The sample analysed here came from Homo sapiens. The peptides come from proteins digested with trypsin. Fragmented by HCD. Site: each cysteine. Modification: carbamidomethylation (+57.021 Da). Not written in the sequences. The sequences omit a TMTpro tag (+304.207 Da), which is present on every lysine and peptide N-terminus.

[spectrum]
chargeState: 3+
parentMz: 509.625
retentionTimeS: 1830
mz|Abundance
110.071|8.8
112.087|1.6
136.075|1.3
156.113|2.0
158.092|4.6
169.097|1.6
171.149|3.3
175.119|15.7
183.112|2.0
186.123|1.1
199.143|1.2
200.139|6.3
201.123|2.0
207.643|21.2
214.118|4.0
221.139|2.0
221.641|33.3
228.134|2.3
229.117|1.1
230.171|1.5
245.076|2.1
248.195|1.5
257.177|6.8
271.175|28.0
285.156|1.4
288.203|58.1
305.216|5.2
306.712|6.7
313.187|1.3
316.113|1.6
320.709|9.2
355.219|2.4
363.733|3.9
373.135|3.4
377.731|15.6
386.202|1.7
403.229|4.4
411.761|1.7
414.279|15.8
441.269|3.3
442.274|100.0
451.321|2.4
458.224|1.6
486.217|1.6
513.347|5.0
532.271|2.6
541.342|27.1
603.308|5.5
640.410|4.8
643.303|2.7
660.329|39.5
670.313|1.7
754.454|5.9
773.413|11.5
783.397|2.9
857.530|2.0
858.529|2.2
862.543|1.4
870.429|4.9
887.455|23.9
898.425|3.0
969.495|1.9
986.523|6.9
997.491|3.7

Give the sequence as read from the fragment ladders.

Taking the precursor at m/z 509.625 with its charge of 3+, we get a neutral mass of 1525.853 Da.

y-ion ladder, read starting at the C-terminus, from H2O plus a proton (19.018):
y1 175.119: +156.101 = R
y2 288.203: +113.084 = L/I
y3 403.229: +115.026 = D
y4 532.271: +129.042 = E
y5 603.308: +71.037 = A
y6 660.329: +57.021 = G
y7 773.413: +113.084 = L/I
y8 887.455: +114.042 = N
y9 986.523: +99.068 = V
Delta (MH+ - last y): 540.34 = a gap that could be H + V, after taking off the terminal +304.21

Take a proton (1.007) as the start and read the b series from the N-terminus:
b1 442.274: +441.267 = H with the terminal +304.21
b2 541.342: +99.068 = V
b3 640.410: +99.068 = V
b4 754.454: +114.044 = N

Matched to HVVNIGAEDLR, 1525.854 Da calc. Telling L from I takes more than these masses.

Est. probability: 0.99
Fragment annotation:
ion	m/z
y1	175.12
y2	288.20
y3	403.23
y4	532.27
y5	603.31
y6	660.33
y7	773.41
y8	887.46
y9	986.52
b1	442.27
b1(2+)	221.64
b2	541.34
b2(2+)	271.18
b3	640.41
b3(2+)	320.71
b4	754.45
b4(2+)	377.73
y1-NH3	158.09
y3-NH3	386.20
y6-NH3	643.30
y8-NH3	870.43
y9-NH3	969.50
a1	414.28
a2	513.35
VV-CO internal	171.15
VN-CO internal	186.12
VV internal	199.14
NI-CO internal	200.14
DL-CO internal	201.12
VN internal	214.12
NI internal	228.13
DL internal	229.12
ED internal	245.08
NIG internal	285.16
VVN internal	313.19
AED internal	316.11
GAED internal	373.14
imm. H	110.07
imm. R-NH3	112.09
whole tag	305.22